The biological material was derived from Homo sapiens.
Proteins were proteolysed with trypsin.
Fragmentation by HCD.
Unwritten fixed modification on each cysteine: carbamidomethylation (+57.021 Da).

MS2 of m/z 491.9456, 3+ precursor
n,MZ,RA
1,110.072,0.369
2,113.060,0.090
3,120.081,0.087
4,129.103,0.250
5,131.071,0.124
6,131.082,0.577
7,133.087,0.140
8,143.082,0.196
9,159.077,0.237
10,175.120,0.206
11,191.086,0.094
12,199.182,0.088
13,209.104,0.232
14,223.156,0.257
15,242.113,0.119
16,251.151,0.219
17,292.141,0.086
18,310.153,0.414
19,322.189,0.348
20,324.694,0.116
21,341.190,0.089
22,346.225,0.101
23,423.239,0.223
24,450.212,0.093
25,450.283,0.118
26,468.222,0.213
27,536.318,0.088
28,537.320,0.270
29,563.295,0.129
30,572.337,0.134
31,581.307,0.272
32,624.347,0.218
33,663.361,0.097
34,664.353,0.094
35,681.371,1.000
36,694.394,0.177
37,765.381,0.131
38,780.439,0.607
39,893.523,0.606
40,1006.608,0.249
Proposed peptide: SATAHIIVGSSKFR
Probability correct: 0.99
Runners-up: none
Calculated mass: 1472.8100 Da; Precursor error: +3.4 ppm; Explained intensity: 83%; Order not shown by the fragments: S1-A2, T3-A4
Fragment annotation: 681.371 = y6, 780.439 = y7, 893.523 = y8, 131.082 = a2, 310.153 = int TAH, 110.072 = Imm-H, 322.189 = y2, 581.307 = b6, 537.320 = y4, 223.156 = int HI-CO, 1006.608 = y9, 159.077 = b2, 209.104 = int AH, 423.239 = int TAHI, 251.151 = int HI, 624.347 = y5, 468.222 = b5, 175.120 = y1, 694.394 = b7, 572.337 = y10++, 563.295 = b6-H2O, 242.113 = b3-H2O, 450.283 = y3, 663.361 = y6-H2O, 450.212 = b5-H2O, 341.190 = y6++, 120.081 = Imm-F, 292.141 = int TAH-H2O